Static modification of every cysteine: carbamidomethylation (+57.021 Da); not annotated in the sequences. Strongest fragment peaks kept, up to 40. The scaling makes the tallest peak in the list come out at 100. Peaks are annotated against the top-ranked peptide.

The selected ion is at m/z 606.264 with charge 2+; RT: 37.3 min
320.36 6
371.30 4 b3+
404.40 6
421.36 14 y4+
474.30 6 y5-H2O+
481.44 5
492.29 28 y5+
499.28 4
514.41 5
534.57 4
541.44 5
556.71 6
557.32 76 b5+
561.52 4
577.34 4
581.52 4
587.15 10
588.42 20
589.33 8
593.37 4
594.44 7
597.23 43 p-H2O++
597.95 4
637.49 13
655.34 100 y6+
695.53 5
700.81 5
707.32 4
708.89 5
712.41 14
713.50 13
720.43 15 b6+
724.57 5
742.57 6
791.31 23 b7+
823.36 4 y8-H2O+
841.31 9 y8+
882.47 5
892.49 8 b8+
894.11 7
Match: IWAGEYATGDE
Confidence: 99%
Modified residues: none | Explained intensity: 64% | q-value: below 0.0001 | Order not fixed by the main ion series: I1-A3, G4-E5, G9-E11

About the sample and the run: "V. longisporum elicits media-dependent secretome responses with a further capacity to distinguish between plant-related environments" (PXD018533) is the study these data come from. The sample was taken from Verticillium longisporum. Sample conditions: strain: Vl43; material: culture supernatant (exoproteome); medium: simulated xylem medium; time: 4 days in test medium after 4 days pre-culture. Proteins were digested with trypsin. Recorded with CID fragmentation (instrument: LTQ Orbitrap Velos). Expect fragment mass errors of up to 0.5 m/z.